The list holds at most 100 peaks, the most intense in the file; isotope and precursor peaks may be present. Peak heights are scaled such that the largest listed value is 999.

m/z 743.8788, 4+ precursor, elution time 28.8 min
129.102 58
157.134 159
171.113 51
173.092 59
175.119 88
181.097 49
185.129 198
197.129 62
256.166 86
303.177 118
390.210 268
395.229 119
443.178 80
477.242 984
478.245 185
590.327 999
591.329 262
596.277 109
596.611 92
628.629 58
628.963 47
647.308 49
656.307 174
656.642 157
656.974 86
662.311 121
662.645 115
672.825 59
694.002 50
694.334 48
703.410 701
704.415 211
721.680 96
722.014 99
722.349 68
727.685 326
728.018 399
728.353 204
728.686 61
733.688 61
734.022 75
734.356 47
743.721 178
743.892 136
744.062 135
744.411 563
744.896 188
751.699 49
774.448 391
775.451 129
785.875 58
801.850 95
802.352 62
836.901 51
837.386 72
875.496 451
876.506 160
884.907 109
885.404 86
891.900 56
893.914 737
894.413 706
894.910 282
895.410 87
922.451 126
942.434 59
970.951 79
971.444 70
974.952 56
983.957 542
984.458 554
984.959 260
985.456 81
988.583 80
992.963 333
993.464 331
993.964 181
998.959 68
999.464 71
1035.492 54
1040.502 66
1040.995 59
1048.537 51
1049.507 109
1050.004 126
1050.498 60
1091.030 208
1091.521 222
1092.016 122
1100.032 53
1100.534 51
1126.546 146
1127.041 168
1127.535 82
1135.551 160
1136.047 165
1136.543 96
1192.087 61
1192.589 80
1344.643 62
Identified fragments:
175.119 → y1
303.177 → y3
390.210 → y4
477.242 → y5
590.327 → y6
703.410 → y7
774.448 → y8
875.496 → y9
988.583 → y10
185.129 → b2
256.166 → b3
922.451 → b9
1344.643 → b13
672.825 → b13++
785.875 → b15++
893.914 → b17++
596.277 → b17+++
942.434 → b18++
628.629 → b18+++
992.963 → b19++
662.311 → b19+++
1049.507 → b20++
1100.032 → b21++
733.688 → b21+++
1135.551 → b22++
1192.087 → b23++
884.907 → b17-H2O++
983.957 → b19-H2O++
1040.502 → b20-H2O++
1091.030 → b21-H2O++
1126.546 → b22-H2O++
157.134 → a2
173.092 → internal-TA
443.178 → internal-PETD
478.245 → y5 isotope
591.329 → y6 isotope
596.611 → b17+++ isotope
628.963 → b18+++ isotope
662.645 → b19+++ isotope
704.415 → y7 isotope
734.022 → b21+++ isotope
734.356 → b21+++ 2nd isotope
775.451 → y8 isotope
876.506 → y9 isotope
885.404 → b17-H2O++ isotope
894.413 → b17++ isotope
894.910 → b17++ 2nd isotope
895.410 → b17++ 3rd isotope
984.458 → b19-H2O++ isotope
984.959 → b19-H2O++ 2nd isotope
985.456 → b19-H2O++ 3rd isotope
993.464 → b19++ isotope
993.964 → b19++ 2nd isotope
1040.995 → b20-H2O++ isotope
1050.004 → b20++ isotope
1050.498 → b20++ 2nd isotope
1100.534 → b21++ isotope
1127.041 → b22-H2O++ isotope
1127.535 → b22-H2O++ 2nd isotope
1136.047 → b22++ isotope
1136.543 → b22++ 2nd isotope
1192.589 → b23++ isotope
Putative IDs:
1) LAAFGSTHHPSHTPETDPTLTALISSGAR, 0.99
PTMs: none; Monoisotopic mass: 2971.4788 Da; Precursor mass error: +2.5 ppm; Intensity explained: 74%; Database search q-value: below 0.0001; Source protein: Citramalate synthase (Amuc_2039, B2UP78); Species: Akkermansia muciniphila; Neutral mass: 2971.486 Da

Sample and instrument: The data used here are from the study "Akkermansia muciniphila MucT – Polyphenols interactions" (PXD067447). Organism of origin: Akkermansia muciniphila ATCC BAA-835. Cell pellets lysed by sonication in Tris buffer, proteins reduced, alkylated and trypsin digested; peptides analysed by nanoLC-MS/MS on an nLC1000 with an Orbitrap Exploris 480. For digestion, trypsin was used. Which instrument and fragmentation? Orbitrap Exploris 480 and HCD.